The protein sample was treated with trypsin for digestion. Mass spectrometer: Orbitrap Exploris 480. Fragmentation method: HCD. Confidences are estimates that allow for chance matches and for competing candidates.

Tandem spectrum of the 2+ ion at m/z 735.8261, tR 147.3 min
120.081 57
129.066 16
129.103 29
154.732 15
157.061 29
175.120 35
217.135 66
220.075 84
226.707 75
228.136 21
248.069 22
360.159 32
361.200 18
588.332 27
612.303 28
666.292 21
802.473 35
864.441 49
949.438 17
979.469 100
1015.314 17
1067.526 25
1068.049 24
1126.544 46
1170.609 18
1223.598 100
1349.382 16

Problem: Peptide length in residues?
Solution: Number of residues: 11.

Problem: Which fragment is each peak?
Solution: 175.12 [y(1) +R]; 361.20 [y(2) +W]; 588.33 [y(4) +NL]; 864.44 [y(6) +EF]; 979.47 [y(7) +D]; 1126.54 [y(8) +F]; 1223.60 [y(9) +P]; 612.30 [y(9)++]; 248.07 [b(2) +C[Carbamidomethyl]S]; 220.08 [a(2)]; 228.14 [NL internal]; 360.16 [PFD internal]; 120.08 [imm F]

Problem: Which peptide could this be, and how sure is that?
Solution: C[Carbamidomethyl]SPFDEFNLWR
Estimated confidence: firm

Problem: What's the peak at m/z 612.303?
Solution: m/z 612.303 is y(9)++: the last 9 residues (PFDEFNLWR), charge 2+.

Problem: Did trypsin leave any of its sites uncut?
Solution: None.